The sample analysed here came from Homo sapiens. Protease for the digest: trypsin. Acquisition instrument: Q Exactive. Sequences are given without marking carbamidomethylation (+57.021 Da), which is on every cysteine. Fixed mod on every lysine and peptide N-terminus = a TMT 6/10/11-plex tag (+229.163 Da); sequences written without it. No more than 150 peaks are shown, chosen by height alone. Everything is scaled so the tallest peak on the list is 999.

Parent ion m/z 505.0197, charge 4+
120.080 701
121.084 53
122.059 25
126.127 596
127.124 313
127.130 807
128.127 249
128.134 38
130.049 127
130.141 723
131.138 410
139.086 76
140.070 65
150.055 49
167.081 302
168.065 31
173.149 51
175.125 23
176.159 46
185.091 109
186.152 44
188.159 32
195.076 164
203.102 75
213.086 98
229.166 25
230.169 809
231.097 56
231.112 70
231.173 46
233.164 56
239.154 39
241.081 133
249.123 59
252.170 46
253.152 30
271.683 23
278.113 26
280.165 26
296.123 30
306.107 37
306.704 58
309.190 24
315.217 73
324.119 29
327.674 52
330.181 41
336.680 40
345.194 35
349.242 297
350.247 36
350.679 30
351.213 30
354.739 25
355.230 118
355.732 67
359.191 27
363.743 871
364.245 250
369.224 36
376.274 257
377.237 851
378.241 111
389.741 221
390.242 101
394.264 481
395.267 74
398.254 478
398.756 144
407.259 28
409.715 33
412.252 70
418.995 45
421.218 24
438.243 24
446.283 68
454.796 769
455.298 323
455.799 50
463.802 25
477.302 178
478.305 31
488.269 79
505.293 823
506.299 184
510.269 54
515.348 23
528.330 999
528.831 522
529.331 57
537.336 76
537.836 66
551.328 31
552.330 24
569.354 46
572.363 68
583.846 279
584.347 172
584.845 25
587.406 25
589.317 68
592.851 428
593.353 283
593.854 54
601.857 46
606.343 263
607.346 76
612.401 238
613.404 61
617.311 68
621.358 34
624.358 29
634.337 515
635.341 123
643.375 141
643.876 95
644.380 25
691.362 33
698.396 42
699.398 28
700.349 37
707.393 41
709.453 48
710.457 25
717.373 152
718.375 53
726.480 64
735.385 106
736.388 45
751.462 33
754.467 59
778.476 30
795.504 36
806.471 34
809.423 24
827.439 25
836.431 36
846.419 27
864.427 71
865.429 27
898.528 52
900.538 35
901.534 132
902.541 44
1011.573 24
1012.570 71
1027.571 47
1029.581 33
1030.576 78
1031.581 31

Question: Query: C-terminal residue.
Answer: Lysine, K.

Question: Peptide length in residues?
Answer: Residues: 12.

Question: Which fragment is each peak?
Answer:
immonium F: 120.080
immonium F isotope: 121.084
reporter: 126.127
reporter: 127.124
reporter: 127.130
reporter: 128.127
reporter: 128.134
reporter: 130.141
reporter: 131.138
internal-ET-CO: 203.102
internal-ET-H2O: 213.086
cleaved tag: 230.169
internal-ET: 231.097
cleaved tag isotope: 231.173
y_3-NH3++: 306.704
y_3++: 315.217
a_1: 349.242
a_1 isotope: 350.247
internal-PPR: 351.213
y_4-NH3++: 355.230
y_4-NH3++ isotope: 355.732
y_4++: 363.743
y_4++ isotope: 364.245
y_1: 376.274
b_1: 377.237
b_1 isotope: 378.241
y_5-H3PO4++: 398.254
y_5-H3PO4++ isotope: 398.756
y_6-H3PO4++: 454.796
y_6-H3PO4++ isotope: 455.298
y_6-H3PO4++ 2nd isotope: 455.799
a_2: 477.302
a_2 isotope: 478.305
b_2-NH3: 488.269
y_2-NH3: 515.348
y_7-H3PO4++: 528.330
y_7-H3PO4++ isotope: 528.831
y_7-H3PO4++ 2nd isotope: 529.331
y_8-H3PO4++: 592.851
y_8-H3PO4++ isotope: 593.353
y_8-H3PO4++ 2nd isotope: 593.854
a_3: 606.343
a_3 isotope: 607.346
y_3-NH3: 612.401
y_3-NH3 isotope: 613.404
b_3-NH3: 617.311
b_3: 634.337
b_3 isotope: 635.341
y_9-H3PO4++: 643.375
y_9-H3PO4++ isotope: 643.876
y_9-H3PO4++ 2nd isotope: 644.380
a_4: 707.393
y_4-NH3: 709.453
y_4-NH3 isotope: 710.457
b_4-H2O: 717.373
b_4-H2O isotope: 718.375
y_4: 726.480
b_4: 735.385
b_4 isotope: 736.388
y_5-H3PO4: 795.504
a_5: 836.431
b_5-H2O: 846.419
b_5: 864.427
b_5 isotope: 865.429

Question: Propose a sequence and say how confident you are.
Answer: FQETEFLS(+79.97)PPRK 0.99

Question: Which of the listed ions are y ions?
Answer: y1, y3 and y4.

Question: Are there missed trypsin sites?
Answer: The enzyme failed to cut after R11, giving a count of 1.

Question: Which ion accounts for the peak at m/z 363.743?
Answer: You are looking at y_4++ at m/z 363.743, which corresponds to the last 4 residues (PPRK), charge 2+.